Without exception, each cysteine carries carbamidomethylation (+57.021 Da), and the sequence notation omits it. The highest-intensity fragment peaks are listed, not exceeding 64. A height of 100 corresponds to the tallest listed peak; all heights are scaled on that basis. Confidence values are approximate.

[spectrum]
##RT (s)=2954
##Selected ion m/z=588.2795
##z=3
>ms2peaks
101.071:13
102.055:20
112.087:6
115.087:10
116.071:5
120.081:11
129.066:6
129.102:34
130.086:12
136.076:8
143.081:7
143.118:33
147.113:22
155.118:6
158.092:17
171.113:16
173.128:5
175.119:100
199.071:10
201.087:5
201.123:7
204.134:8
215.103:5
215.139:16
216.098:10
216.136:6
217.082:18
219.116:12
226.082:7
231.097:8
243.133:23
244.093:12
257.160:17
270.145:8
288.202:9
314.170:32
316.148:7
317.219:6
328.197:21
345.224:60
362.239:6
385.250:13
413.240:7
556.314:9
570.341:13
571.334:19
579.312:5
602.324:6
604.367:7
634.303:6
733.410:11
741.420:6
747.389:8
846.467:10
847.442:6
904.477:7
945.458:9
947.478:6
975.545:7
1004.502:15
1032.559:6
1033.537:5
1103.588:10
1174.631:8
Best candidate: NEGCQAGAELEELSKK (90%)
Elemental formula: C71H119N21O29S; Theoretical neutral mass: 1761.8203 Da; Precursor mass error: -2.1 ppm; Intensity explained: 22%; Cleavages seen: 8 of 15; Protein: GDNF-inducible zinc finger protein 1 (GZF1, Q9H116); Protein positions: 279-294; Precursor neutral mass: 1761.817 Da
Assigned peaks:
147.113,y1
362.239,y3
604.367,y5
733.410,y6
975.545,y8
1103.588,y10
1174.631,y11
244.093,b2
129.102,y1-H2O
130.086,y1-NH3
579.312,y11-NH3^2
226.082,b2-H2O
216.098,a2
101.071,immonium Q
102.055,immonium E

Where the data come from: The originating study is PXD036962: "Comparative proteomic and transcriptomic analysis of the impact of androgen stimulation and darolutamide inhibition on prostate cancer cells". Sampled organism(s): Homo sapiens. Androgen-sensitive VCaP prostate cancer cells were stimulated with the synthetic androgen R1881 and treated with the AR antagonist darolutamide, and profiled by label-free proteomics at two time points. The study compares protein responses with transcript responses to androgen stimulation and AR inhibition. Sample details: strain: VCaP; material: prostate cancer cell line. The enzyme used for digestion was trypsin. Instrument: Q Exactive Plus, HCD.